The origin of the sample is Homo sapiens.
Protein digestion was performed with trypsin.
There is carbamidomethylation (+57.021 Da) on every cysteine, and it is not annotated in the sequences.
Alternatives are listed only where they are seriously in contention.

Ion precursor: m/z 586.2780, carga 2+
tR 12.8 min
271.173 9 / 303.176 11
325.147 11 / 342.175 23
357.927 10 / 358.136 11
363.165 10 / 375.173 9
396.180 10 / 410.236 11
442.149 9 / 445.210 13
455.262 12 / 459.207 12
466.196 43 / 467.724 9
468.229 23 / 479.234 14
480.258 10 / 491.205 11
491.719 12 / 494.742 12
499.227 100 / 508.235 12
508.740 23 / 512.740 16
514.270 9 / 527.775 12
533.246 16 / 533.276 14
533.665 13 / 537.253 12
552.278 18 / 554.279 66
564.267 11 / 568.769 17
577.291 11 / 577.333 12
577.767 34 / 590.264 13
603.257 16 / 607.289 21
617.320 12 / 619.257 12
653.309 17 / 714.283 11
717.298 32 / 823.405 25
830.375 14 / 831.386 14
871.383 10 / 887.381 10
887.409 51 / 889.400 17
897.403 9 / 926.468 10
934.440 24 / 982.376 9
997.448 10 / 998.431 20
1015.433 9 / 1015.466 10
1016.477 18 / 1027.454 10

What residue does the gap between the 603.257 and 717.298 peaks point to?
A difference of 114.041 is observed; it matches asparagine (N), residue mass 114.043.

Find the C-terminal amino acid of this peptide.
It is lysine (K).

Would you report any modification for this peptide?
Yes, this peptide has oxidation on M9.

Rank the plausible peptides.
GVQGLNHGM[Oxidation]DK (confident, 99%)

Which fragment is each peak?
325.147 (b4-NH3) | 342.175 (b4) | 455.262 (b5) | 466.196 (y4) | 499.227 (y9-H2O++) | 508.235 (y9++) | 552.278 (b6-NH3) | 554.279 (precursor-CH4SO++) | 577.767 (precursor-NH3++) | 603.257 (y5) | 717.298 (y6) | 823.405 (y8-CH4SO) | 830.375 (y7) | 831.386 (y7 13C) | 887.409 (y8) | 997.448 (y9-H2O) | 998.431 (y9-NH3) | 1015.466 (y9)

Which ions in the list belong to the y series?
y4, y5, y6, y7, y8 and y9.

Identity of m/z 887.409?
Peak m/z 887.409 -> y8: the last 8 residues (GLNHGMDK), charge 1+.